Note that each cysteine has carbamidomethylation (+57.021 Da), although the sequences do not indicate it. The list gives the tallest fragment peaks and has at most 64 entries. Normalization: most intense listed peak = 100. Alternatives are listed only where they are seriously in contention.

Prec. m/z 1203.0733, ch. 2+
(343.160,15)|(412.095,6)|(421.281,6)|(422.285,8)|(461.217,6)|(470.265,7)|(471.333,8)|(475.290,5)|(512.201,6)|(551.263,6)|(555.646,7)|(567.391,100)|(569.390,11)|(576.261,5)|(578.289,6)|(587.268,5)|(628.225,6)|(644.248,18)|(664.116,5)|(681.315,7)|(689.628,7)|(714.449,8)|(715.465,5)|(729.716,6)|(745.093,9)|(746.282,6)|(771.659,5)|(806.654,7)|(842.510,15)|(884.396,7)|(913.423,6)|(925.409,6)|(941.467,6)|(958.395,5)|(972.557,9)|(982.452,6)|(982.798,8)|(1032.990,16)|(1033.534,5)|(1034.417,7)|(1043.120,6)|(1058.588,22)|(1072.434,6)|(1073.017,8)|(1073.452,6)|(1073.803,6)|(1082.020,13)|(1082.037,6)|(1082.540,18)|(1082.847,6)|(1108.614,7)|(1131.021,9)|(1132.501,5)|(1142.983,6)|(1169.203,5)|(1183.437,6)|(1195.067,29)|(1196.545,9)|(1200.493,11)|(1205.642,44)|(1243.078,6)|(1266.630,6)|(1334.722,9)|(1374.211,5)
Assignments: b3 = 343.160; int PPLL = 421.281; b5-NH3 = 512.201; y5 = 567.391; b6 = 644.248; y6 = 714.449; y7 = 842.510; y9 = 1058.588; b9 = 1072.434; y18-NH3++ = 1073.017; b10 = 1200.493; y10 = 1205.642
Assignment: DQVGEDNWQQFSEQFPPLLK
Confidence: 0.90
Chemical formula: C109H157N27O35; Monoisotopic mass: 2404.1335 Da; Matched intensity: 40%; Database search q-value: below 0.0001; Source protein: Transportin-2 (TNPO2, O14787); Precursor neutral mass: 2404.132 Da

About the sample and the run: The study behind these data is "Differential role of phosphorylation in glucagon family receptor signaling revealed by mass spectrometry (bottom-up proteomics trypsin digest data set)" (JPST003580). Derived from Homo sapiens. Sample conditions: strain: FreeStyle 293-F; material: cells; treatment: vehicle (DMSO); time: 10 min. The digestion used trypsin.